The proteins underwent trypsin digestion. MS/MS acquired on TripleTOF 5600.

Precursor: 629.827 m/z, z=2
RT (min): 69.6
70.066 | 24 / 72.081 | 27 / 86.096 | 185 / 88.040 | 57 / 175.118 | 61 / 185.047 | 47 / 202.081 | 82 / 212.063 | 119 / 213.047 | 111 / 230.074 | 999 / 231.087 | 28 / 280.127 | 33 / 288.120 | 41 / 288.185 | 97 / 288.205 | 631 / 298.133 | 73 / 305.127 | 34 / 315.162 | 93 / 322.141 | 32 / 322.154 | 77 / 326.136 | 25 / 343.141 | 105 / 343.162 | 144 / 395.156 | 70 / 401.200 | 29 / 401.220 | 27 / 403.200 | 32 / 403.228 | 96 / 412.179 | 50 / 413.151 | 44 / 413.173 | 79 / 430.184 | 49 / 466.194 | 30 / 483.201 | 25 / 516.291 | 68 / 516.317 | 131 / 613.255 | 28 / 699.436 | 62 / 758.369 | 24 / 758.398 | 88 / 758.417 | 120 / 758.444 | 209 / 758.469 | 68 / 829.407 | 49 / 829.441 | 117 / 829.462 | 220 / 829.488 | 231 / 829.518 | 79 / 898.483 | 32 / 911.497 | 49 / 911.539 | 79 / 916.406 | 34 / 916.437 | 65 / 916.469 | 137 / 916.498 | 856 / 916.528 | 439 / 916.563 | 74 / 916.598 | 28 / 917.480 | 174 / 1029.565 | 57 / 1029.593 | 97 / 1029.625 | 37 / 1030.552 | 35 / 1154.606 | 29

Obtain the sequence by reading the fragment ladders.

From precursor m/z 629.827 and charge 2+, the neutral mass comes to 1257.639 Da.

Here is the y series, read from the C-terminus and starting from water plus a proton (19.018):
y1 175.118: +156.100 = R
y2 288.205: +113.087 = L/I
y3 403.228: +115.023 = D
y4 516.317: +113.089 = L/I
y6 758.444: +242.127 = a gap (could be E + L/I, or K + N, in either order)
y7 829.488: +71.044 = A
y9 1029.593: +200.105 = a gap (could be L/I + S, or T + V, in either order)
Taking the last y ion from MH+ leaves 229.05 = a gap (could be D + N, in either order)

b-ion series, N-terminus onward, starting at 1.007 (a proton):
b2 230.074: +229.067 = a gap (could be D + N, in either order)
b3 343.162: +113.088 = L/I
b4 430.184: +87.022 = S

Reading, N- to C-terminus: [229.067 Da]LSA[242.127 Da]LDLR (unresolved stretches are given as masses). Each L may be isoleucine.

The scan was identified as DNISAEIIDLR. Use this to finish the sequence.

- DN: calculated 229.070, observed 229.067
- EI: calculated 242.127, observed 242.127
Peptide mass: 1257.656 Da (calculated).

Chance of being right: 99%
Fragment assignments:
mz,ion
175.118,y1
288.205,y2
403.228,y3
516.317,y4
758.444,y6
829.488,y7
916.498,y8
1029.593,y9
230.074,b2
343.162,b3
430.184,b4
898.483,y8-H2O
212.063,b2-H2O
213.047,b2-NH3
326.136,b3-NH3
412.179,b4-H2O
413.173,b4-NH3
483.201,b5-H2O
613.255,b6-NH3
88.040,a1
202.081,a2
315.162,a3
288.120,int. SAE
401.200,int. ISAE
86.096,imm. L/I